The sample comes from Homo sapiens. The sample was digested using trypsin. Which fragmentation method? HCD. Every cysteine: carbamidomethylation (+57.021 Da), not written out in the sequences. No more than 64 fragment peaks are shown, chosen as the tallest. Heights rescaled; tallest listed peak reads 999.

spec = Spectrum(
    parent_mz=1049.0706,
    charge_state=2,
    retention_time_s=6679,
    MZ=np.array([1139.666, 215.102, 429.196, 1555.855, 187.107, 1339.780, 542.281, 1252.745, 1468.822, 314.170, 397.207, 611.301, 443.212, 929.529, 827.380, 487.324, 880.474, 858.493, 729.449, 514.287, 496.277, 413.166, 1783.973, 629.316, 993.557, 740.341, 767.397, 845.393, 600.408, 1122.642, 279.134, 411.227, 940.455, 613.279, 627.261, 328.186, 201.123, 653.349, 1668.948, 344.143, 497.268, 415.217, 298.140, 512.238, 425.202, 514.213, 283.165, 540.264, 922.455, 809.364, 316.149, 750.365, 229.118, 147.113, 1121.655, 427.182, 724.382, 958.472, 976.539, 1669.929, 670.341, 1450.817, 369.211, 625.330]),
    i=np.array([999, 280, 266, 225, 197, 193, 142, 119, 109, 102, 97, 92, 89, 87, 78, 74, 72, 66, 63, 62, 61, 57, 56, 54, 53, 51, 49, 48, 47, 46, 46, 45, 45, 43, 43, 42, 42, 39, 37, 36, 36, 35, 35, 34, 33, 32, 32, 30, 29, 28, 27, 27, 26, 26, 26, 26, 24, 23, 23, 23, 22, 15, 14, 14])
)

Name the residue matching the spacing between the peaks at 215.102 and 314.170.
The step is 99.068; valine (V) has residue mass 99.068 and matches it.

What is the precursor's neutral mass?
2096.127 Da, from (m/z − 1.00728) × 2.

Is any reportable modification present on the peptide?
Modifications to report: none.

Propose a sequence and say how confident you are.
DVVDLSESLPLAEELNLLK
Posterior probability: 99%

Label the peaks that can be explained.
1139.666: y10
215.102: b2
429.196: b4
1555.855: y14
187.107: a2
1339.780: y12
542.281: b5
1252.745: y11
1468.822: y13
314.170: b3
611.301: b6-H2O
443.212: internal LAEE
929.529: y8
827.380: b8-H2O
487.324: y4
858.493: y7
729.449: y6
514.287: a5
1783.973: y16
629.316: b6
740.341: b7-H2O
845.393: b8
600.408: y5
1122.642: y10-NH3
940.455: b9-H2O
328.186: internal VDL
201.123: internal LS
653.349: internal PLAEEL
1668.948: y15
415.217: internal VDLS
298.140: internal DLS-H2O
540.264: internal PLAEE
316.149: internal DLS
229.118: internal DL
147.113: y1
1121.655: y10-H2O
958.472: b9
1450.817: y13-H2O